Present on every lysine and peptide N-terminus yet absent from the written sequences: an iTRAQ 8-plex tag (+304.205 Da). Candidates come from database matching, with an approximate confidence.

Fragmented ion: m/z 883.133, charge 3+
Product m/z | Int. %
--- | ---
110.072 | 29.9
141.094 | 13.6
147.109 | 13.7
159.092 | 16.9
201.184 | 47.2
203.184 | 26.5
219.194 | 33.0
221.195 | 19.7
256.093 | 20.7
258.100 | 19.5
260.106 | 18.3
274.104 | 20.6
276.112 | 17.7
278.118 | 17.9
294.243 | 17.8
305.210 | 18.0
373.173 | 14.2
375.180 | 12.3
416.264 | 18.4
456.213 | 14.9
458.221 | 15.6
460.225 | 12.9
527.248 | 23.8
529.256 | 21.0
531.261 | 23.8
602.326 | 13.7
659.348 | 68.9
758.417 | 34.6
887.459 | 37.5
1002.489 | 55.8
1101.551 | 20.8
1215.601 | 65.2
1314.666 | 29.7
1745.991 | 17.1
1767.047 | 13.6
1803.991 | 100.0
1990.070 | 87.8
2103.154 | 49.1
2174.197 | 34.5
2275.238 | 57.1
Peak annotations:
mz,ion
887.46,y8
1990.07,b17
110.07,imm H
305.21,tag ion
Peptide call: SGHTLPPLPVPGTNSTEQASVPR picked at isotope +1, about even / MAPPGPASALSTSAEPLSRSIFR, less likely / SGHTLPPLPVPGTN(+0.98)STEQASVPR, less likely

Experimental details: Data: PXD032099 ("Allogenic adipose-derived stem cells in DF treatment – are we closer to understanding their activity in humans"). The origin of the sample is Homo sapiens. Sample details: material: wound scraping; clinical group: neuropathic diabetic foot ulcer. Protease used: trypsin. Mass spectrometer: Q Exactive. Where isotope peaks gave a fragment's charge, it was converted to its singly charged m/z.